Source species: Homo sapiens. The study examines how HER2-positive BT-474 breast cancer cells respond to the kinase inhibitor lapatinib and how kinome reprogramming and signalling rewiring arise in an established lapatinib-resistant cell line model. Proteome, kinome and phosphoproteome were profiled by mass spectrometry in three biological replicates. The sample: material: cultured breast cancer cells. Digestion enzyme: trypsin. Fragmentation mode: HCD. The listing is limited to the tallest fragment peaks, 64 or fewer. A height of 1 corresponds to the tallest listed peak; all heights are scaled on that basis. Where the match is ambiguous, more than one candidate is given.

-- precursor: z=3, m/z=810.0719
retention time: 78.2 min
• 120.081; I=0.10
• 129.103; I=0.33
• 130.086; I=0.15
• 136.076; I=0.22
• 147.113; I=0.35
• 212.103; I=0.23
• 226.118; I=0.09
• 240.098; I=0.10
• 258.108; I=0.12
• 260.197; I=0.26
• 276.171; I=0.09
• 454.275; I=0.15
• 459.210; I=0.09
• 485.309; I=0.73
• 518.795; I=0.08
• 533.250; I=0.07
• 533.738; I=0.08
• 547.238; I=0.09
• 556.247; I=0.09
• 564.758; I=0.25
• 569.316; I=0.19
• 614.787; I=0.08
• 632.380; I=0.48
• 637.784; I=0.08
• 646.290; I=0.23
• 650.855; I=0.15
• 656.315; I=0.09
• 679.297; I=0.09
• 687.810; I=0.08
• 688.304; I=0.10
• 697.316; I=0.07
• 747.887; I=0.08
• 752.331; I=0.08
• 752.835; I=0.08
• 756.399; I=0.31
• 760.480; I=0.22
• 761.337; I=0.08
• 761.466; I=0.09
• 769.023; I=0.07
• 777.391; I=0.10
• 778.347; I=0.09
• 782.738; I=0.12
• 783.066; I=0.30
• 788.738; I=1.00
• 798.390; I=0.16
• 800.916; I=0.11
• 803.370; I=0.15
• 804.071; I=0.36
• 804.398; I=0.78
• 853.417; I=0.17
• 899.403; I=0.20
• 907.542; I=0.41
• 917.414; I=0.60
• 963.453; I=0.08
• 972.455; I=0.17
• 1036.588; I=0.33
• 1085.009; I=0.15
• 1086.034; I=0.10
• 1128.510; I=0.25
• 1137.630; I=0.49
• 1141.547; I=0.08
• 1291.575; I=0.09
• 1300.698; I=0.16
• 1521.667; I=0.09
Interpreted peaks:
  147.11 y1+ +K
  260.20 y2+ +I
  485.31 y4+ +PQ
  632.38 y5+ +F
  760.48 y6+ +K
  907.54 y7+ +F
  454.28 y7++
  1036.59 y8+ +E
  518.80 y8++
  1137.63 y9+ +T
  569.32 y9++
  1300.70 y10+ +Y
  650.86 y10++
  756.40 y12++ +PN
  258.11 b2+ +EQ
  803.37 b6+
  917.41 b7+ +N
  459.21 b7++
  1128.51 b9+ +PN
  564.76 b9++
  1291.58 b10+ +Y
  646.29 b10++
  1521.67 b12+ +TE
  761.34 b12++
  972.46 b15++ +FKF
  1085.01 b17++ +PQ
  1141.55 b18++ +I
  129.10 y1-H2O+
  130.09 y1-NH3+
  747.89 y12-NH3++
  240.10 b2-H2O+
  853.42 b7-CH4SO+
  899.40 b7-H2O+
  556.25 b9-NH3++
  637.78 b10-NH3++
  687.81 b11-H2O++
  688.30 b11-NH3++
  752.33 b12-H2O++
  963.45 b15-H2O++
  788.74 p-CH4SO+++
  804.07 p-H2O+++
  804.40 p-NH3+++
  212.10 internal-NP
  226.12 internal-PQ
  276.17 internal-FK
  120.08 immonium F
  136.08 immonium Y
  752.84 b12-H2O++ iso1
Putative IDs:
#1 EQIREM(ox)NPNYTEFKFPQIK: 99%
Modified residues: oxidation on M6; Formula: C109H166N28O33S; Monoisotopic mass: 2427.1893 Da; Precursor error: +1.9 ppm; Explained intensity: 87%; Cleavages seen: 12 of 18; Neutral mass: 2427.194 Da